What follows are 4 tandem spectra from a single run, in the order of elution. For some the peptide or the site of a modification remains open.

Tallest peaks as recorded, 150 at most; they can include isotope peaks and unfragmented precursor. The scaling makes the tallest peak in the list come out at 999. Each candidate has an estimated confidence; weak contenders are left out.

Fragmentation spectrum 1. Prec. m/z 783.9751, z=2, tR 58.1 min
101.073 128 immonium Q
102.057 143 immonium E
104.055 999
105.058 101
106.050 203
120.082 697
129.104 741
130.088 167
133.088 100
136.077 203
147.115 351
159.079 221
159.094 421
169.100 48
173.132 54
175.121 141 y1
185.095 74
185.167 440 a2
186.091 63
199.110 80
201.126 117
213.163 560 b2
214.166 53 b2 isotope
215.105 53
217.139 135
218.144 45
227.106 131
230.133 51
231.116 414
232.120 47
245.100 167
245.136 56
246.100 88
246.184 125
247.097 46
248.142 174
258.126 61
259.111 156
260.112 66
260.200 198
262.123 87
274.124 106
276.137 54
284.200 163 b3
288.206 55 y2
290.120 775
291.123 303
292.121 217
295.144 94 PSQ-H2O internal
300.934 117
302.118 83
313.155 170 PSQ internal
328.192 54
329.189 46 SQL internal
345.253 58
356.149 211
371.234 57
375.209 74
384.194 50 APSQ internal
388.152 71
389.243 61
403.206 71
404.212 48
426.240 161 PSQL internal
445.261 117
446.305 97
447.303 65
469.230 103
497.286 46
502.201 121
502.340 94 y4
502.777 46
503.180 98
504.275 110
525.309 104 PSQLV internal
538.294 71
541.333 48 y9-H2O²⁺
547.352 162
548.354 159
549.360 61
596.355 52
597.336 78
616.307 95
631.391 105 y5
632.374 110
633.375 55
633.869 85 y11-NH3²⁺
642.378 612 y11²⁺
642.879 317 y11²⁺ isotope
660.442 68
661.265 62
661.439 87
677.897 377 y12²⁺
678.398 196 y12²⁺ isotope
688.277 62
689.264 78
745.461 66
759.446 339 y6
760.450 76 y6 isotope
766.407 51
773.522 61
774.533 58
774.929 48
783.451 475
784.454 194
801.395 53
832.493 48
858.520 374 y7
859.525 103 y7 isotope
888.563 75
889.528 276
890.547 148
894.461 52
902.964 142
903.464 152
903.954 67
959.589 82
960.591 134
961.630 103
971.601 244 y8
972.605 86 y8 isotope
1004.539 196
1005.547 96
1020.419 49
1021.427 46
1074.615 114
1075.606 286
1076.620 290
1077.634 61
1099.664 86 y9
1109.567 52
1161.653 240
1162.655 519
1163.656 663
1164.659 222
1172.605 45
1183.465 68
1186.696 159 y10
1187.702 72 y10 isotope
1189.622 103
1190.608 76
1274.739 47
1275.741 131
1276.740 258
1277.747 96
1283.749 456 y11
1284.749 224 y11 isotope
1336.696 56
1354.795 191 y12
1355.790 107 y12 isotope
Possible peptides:
1. VIAPSQLVQETLIR | 50%
2. VIAPSQLVQETLLR | 50%

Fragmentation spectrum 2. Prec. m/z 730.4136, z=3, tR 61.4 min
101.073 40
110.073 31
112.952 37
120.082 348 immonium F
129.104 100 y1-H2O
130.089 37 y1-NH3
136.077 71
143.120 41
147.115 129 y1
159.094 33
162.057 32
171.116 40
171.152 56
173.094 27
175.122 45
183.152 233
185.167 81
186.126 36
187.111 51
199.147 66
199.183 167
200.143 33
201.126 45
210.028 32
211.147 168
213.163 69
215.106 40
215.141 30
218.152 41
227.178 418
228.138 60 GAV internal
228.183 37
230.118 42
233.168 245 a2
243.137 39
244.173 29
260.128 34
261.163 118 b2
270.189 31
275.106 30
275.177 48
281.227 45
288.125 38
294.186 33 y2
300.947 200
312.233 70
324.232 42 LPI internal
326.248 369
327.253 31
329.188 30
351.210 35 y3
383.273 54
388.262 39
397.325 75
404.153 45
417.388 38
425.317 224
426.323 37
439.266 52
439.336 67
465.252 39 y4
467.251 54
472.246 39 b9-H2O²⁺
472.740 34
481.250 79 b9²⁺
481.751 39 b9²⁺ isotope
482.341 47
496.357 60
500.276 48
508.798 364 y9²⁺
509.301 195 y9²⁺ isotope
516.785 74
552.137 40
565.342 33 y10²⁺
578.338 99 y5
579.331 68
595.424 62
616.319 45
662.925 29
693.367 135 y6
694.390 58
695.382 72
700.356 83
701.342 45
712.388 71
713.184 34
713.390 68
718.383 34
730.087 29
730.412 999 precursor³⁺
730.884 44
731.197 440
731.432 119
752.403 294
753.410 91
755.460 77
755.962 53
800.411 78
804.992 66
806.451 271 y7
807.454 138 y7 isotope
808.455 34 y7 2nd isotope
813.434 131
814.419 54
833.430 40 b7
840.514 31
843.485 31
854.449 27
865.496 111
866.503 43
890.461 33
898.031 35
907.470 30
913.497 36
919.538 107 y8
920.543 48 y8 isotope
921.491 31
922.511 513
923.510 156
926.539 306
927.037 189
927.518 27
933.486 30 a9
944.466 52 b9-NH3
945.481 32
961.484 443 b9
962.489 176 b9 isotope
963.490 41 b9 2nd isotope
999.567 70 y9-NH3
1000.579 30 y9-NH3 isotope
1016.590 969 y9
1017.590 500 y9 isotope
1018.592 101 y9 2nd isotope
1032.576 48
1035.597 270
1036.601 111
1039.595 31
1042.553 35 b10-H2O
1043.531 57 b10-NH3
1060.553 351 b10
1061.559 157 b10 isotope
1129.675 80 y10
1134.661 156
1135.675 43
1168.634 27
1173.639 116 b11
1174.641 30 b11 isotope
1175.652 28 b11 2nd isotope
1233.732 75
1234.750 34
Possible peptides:
1. FLSAK(cam)NDGAVLPILDLNGFK | 50%
2. FLSAKND(cam)GAVLPILDLNGFK | 20%
3. something else | 30%

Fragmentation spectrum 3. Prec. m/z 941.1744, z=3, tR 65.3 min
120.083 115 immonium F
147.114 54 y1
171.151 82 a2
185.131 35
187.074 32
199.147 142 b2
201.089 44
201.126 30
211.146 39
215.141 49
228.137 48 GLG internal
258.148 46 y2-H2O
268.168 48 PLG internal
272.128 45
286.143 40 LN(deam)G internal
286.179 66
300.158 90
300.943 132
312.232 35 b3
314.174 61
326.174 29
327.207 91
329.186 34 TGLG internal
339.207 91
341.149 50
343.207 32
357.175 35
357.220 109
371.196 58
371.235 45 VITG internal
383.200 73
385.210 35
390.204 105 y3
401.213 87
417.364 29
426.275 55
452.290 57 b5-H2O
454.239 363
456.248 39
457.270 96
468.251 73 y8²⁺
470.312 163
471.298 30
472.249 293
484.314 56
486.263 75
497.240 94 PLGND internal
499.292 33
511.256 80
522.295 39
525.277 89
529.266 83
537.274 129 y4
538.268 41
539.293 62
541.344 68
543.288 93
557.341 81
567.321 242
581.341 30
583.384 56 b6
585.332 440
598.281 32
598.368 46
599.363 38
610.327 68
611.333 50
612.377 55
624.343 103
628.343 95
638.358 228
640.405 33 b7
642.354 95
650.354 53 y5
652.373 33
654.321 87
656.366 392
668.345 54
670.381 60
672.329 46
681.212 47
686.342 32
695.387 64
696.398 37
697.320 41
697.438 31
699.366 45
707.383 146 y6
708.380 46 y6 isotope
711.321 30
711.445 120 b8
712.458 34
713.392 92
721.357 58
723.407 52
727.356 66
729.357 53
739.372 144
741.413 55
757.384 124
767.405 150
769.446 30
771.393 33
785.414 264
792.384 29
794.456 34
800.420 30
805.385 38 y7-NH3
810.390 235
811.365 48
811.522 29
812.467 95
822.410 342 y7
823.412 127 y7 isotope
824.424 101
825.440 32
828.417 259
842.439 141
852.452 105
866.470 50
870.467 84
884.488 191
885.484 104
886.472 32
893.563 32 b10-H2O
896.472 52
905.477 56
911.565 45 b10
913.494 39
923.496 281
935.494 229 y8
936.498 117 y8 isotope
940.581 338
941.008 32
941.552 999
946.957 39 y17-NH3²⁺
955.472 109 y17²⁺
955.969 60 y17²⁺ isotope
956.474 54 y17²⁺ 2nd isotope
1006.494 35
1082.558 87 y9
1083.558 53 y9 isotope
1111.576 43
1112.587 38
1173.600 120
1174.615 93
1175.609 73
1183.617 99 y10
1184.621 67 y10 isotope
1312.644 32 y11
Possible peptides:
1. VVITGLGAVTPLGNDTETFLN(deam)GIFNEK isolated at M+1 | 90%
Calculated mass: 2819.4593 Da | Cleavages seen: 16 of 26

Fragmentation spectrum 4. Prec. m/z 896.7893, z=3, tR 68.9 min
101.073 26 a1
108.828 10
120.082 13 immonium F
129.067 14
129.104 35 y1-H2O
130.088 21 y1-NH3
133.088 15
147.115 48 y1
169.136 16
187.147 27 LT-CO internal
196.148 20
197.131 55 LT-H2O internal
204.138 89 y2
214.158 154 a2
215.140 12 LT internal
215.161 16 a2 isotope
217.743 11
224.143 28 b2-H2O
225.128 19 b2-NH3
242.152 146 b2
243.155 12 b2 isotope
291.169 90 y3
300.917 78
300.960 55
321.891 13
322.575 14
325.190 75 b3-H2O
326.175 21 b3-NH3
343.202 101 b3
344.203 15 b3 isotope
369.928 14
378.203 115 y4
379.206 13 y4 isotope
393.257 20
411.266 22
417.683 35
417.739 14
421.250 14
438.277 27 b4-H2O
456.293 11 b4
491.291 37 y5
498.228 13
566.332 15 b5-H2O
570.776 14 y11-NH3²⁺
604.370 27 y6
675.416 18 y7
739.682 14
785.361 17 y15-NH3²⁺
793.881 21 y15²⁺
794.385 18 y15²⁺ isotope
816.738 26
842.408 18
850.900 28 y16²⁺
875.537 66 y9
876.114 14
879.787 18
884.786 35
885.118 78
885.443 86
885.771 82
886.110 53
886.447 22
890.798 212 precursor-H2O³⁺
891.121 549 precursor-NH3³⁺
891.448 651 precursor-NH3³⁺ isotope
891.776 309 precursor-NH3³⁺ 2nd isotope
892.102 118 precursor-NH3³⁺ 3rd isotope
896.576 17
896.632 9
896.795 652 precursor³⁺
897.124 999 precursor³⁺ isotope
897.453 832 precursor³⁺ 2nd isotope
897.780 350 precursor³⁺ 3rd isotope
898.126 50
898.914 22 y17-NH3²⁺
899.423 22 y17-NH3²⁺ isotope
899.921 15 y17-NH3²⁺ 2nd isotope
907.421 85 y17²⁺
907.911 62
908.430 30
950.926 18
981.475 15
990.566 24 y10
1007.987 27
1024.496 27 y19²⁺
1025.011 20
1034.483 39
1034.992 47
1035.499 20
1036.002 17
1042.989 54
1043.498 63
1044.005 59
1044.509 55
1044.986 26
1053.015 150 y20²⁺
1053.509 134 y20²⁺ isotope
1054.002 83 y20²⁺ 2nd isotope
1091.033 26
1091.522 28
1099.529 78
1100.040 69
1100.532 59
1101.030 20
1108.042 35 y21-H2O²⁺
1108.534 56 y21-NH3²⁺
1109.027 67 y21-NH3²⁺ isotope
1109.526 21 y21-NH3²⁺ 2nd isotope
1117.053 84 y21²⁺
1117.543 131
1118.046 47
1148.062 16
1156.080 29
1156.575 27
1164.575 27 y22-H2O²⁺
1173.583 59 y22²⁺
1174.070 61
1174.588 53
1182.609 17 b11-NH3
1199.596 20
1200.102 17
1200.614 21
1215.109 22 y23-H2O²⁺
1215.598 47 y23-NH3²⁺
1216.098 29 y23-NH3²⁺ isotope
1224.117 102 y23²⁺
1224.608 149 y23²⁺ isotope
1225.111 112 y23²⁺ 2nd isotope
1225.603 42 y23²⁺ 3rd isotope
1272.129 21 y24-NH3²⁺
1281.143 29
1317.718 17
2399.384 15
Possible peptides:
1. QLTIQGSFINPNAFEDSLALLSSGK and a calcium ion in place of two protons (+37.947 Da), position not fixed by the fragments | 90%

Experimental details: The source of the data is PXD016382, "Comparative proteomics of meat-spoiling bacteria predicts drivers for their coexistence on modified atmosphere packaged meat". Experimental condition: material: bacterial cells; medium: meat simulation medium; time: exponential growth phase. Digested with trypsin. Fragmentation: HCD; instrument: Q Exactive HF-X.